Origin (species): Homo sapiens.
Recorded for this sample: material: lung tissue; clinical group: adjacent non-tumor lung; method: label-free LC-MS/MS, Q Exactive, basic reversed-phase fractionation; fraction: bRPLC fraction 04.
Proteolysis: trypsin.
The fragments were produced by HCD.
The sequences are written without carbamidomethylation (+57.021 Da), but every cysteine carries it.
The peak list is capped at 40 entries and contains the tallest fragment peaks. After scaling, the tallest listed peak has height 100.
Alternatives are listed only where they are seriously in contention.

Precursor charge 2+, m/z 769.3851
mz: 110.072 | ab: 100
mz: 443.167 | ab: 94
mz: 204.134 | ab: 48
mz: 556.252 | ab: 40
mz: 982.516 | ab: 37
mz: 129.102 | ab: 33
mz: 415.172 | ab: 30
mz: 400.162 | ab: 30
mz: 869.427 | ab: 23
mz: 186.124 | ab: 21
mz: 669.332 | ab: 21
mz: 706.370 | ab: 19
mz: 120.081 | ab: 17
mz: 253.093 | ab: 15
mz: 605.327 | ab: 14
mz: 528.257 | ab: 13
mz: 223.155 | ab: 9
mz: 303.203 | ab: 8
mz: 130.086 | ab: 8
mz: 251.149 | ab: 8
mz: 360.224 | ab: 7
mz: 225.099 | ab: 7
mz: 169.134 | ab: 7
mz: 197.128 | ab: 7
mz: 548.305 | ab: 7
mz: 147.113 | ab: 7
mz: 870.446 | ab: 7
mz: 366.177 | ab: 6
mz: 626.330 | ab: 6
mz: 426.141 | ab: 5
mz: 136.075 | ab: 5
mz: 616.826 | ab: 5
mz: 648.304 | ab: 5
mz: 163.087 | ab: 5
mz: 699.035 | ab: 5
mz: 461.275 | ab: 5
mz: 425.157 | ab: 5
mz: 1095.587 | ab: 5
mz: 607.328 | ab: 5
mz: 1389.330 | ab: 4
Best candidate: [+43.0058]-FDHILYTGSTGVGK, confident
Modified residues: carbamylation on the N-terminus
Precursor mass error: -1.0 ppm
Share of listed intensity explained: 89%
Taxon: Homo sapiens
Precursor neutral mass: 1536.756 Da
Order not fixed by the main ion series: F1-D2
Peak identities:
mz: 110.072 | ab: 100 | assignment: immonium H
mz: 443.167 | ab: 94 | assignment: b3
mz: 204.134 | ab: 48 | assignment: y2
mz: 556.252 | ab: 40 | assignment: b4
mz: 982.516 | ab: 37 | assignment: y10
mz: 129.102 | ab: 33 | assignment: y1-H2O
mz: 415.172 | ab: 30 | assignment: a3
mz: 400.162 | ab: 30 | assignment: unknown
mz: 869.427 | ab: 23 | assignment: y9
mz: 186.124 | ab: 21 | assignment: y2-H2O
mz: 669.332 | ab: 21 | assignment: b5
mz: 706.370 | ab: 19 | assignment: y8
mz: 120.081 | ab: 17 | assignment: immonium F
mz: 253.093 | ab: 15 | assignment: int DH
mz: 605.327 | ab: 14 | assignment: y7
mz: 528.257 | ab: 13 | assignment: a4
mz: 223.155 | ab: 9 | assignment: int HI-CO
mz: 303.203 | ab: 8 | assignment: y3
mz: 130.086 | ab: 8 | assignment: y1-NH3
mz: 251.149 | ab: 8 | assignment: int HI
mz: 360.224 | ab: 7 | assignment: y4
mz: 225.099 | ab: 7 | assignment: int DH-CO
mz: 169.134 | ab: 7 | assignment: unknown
mz: 197.128 | ab: 7 | assignment: unknown
mz: 548.305 | ab: 7 | assignment: y6
mz: 147.113 | ab: 7 | assignment: y1
mz: 870.446 | ab: 7 | assignment: unknown
mz: 366.177 | ab: 6 | assignment: int DHI
mz: 626.330 | ab: 6 | assignment: unknown
mz: 426.141 | ab: 5 | assignment: unknown
mz: 136.075 | ab: 5 | assignment: immonium Y
mz: 616.826 | ab: 5 | assignment: y12²⁺
mz: 648.304 | ab: 5 | assignment: unknown
mz: 163.087 | ab: 5 | assignment: a1
mz: 699.035 | ab: 5 | assignment: unknown
mz: 461.275 | ab: 5 | assignment: y5
mz: 425.157 | ab: 5 | assignment: b3-H2O
mz: 1095.587 | ab: 5 | assignment: y11
mz: 607.328 | ab: 5 | assignment: unknown
mz: 1389.330 | ab: 4 | assignment: unknown